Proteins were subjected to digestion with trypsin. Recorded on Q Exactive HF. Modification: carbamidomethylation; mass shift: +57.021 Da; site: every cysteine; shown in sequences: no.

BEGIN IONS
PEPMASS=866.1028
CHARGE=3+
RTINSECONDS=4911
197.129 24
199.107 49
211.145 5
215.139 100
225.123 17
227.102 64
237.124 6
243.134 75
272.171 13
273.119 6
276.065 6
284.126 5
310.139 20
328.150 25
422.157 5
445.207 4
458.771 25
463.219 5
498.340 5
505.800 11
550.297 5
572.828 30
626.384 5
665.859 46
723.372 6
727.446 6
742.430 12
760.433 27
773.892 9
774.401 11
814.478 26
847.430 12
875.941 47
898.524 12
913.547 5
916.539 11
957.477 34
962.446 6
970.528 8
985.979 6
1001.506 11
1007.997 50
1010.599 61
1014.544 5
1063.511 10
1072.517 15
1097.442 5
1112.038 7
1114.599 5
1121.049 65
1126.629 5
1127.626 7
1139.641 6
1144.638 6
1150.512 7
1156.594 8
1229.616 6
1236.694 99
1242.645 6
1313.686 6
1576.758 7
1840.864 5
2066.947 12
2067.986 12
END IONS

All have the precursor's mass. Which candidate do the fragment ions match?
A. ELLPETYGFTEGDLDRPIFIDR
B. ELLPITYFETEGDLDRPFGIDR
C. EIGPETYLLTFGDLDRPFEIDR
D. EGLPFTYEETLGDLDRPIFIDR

Candidate A. Totals of matched b and y ions: 15 for A, 3 for B, 2 for C and 6 for D.

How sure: almost certain
Ions assigned:
199.107	PE-CO internal
211.145	LP internal
215.139	a2
225.123	b2-H2O
227.102	PE internal
243.134	b2
273.119	y2-NH3
310.139	PET-H2O internal
328.150	PET internal
458.771	y7²⁺
550.297	y4
572.828	y9²⁺
723.372	y12²⁺
742.430	y6-H2O
760.433	y6
773.892	y13²⁺
847.430	y14²⁺
875.941	y15²⁺
898.524	y7-H2O
916.539	y7
957.477	y16²⁺
1007.997	y17²⁺
1014.544	y8-NH3
1063.511	y18-H2O²⁺
1072.517	y18²⁺
1112.038	y19-H2O²⁺
1121.049	y19²⁺
1126.629	y9-H2O
1127.626	y9-NH3
1144.638	y9
1242.645	y10-NH3